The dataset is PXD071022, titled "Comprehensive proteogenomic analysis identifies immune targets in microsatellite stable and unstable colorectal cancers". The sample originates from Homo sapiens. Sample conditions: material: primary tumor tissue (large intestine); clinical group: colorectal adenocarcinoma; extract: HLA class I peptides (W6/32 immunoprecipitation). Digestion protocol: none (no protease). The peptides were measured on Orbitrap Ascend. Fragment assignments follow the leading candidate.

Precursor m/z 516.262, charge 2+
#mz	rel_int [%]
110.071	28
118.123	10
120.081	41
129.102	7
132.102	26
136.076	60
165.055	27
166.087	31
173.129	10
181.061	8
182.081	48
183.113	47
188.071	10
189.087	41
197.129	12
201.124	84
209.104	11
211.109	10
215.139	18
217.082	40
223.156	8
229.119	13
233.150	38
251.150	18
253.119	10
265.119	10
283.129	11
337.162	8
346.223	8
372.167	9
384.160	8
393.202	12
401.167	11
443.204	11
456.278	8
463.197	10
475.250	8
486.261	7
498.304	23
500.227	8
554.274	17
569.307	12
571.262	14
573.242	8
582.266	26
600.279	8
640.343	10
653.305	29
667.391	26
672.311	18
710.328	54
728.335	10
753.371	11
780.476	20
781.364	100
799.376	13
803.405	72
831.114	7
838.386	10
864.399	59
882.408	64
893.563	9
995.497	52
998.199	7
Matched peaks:
| m/z | ion |
|---|---|
| 132.102 | y1 |
| 233.150 | y2 |
| 569.307 | y6 |
| 640.343 | y7 |
| 803.405 | y8 |
| 229.119 | b2 |
| 600.279 | b5 |
| 728.335 | b7 |
| 799.376 | b8 |
| 215.139 | y2-H2O |
| 393.202 | y8-H2O^2+ |
| 211.109 | b2-H2O |
| 582.266 | b5-H2O |
| 653.305 | b6-H2O |
| 710.328 | b7-H2O |
| 781.364 | b8-H2O |
| 882.408 | b9-H2O |
| 201.124 | a2 |
| 209.104 | internal AH |
| 337.162 | internal AHAG |
| 372.167 | internal YAH |
| 443.204 | internal YAHA |
| 110.071 | immonium H |
| 136.076 | immonium Y |
ID: EVYAHAGATL, 0.99
Share of listed intensity explained: 49%
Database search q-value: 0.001
From protein: Kelch-like protein 22 (KLHL22, Q53GT1)
Precursor neutral mass: 1030.509 Da
Order taken from the database: E1-V2, A6-G7